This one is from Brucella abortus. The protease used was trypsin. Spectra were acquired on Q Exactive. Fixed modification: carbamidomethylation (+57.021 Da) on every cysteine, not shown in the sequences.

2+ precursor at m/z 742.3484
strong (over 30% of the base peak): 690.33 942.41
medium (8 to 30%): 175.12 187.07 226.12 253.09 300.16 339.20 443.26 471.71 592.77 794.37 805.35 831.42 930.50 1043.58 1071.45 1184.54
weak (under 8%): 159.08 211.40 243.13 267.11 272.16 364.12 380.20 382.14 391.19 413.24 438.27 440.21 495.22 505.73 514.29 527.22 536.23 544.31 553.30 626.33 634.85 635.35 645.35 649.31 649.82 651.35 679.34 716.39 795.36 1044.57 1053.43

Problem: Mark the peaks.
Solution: 175.12 -> y(1), 391.19 -> y(3), 690.33 -> y(6), 805.35 -> y(7), 942.41 -> y(8), 471.71 -> y(8)++, 1071.45 -> y(9), 536.23 -> y(9)++, 1184.54 -> y(10), 592.77 -> y(10)++, 649.31 -> y(11)++, 187.07 -> b(2), 300.16 -> b(3), 413.24 -> b(4), 679.34 -> b(6), 794.37 -> b(7), 1053.43 -> y(9)-H2O, 527.22 -> y(9)-H2O++, 159.08 -> a(2), 272.16 -> a(3), 651.35 -> a(6), 243.13 -> EI internal, 253.09 -> HD internal, 267.11 -> EH internal, 364.12 -> EHD-H2O internal, 382.14 -> EHD internal, 495.22 -> LEHD internal, 649.82 -> y(11)++ M+1

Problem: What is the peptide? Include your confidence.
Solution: GEILEHDPMASER (almost certain, 99%)
Likely also present: VDPQIVDATTPAQK (2+), giving 440.21 -> b(4), 443.26 -> y(4), 544.31 -> y(5), 553.30 -> b(5), 716.39 -> y(7), 831.42 -> y(8), 930.50 -> y(9), 1043.58 -> y(10)